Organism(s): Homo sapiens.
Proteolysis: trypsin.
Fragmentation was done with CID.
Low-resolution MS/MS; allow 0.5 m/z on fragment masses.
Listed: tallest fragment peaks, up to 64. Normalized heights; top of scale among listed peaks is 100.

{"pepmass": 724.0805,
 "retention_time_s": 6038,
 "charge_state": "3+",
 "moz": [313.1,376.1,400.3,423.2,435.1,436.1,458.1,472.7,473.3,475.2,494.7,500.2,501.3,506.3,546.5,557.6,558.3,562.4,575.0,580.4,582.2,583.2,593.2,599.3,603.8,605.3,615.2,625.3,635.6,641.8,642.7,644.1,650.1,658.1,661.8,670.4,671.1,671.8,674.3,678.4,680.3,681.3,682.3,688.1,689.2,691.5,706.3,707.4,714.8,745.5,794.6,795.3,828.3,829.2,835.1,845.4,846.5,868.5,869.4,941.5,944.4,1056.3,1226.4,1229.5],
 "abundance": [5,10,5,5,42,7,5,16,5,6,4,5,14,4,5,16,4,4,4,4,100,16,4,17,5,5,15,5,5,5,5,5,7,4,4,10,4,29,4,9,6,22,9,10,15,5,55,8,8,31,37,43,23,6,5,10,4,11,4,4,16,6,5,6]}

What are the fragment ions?
435.1 (y3 +PYR); 582.2 (y4 +F); 681.3 (y5 +V); 828.3 (y6 +F); 941.5 (y7 +L); 845.4 (b5); 944.4 (b6 +V); 472.7 (b6++); 501.3 (b7++ +G); 557.6 (b8++ +L); 1229.5 (b9 +D); 615.2 (b9++); 671.8 (b10++ +L); 745.5 (b11++ +F); 795.3 (b12++ +V); 868.5 (b13++ +F); 436.1 (y3 iso1); 583.2 (y4 iso1); 682.3 (y5 iso1); 829.2 (y6 iso1); 846.5 (b5 iso1)

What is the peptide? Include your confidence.
#1 [TMT6plex]-NIFQLVGLDLFVFPYR 99%

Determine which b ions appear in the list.
b5, b6, b7, b8, b9, b10, b11, b12 and b13.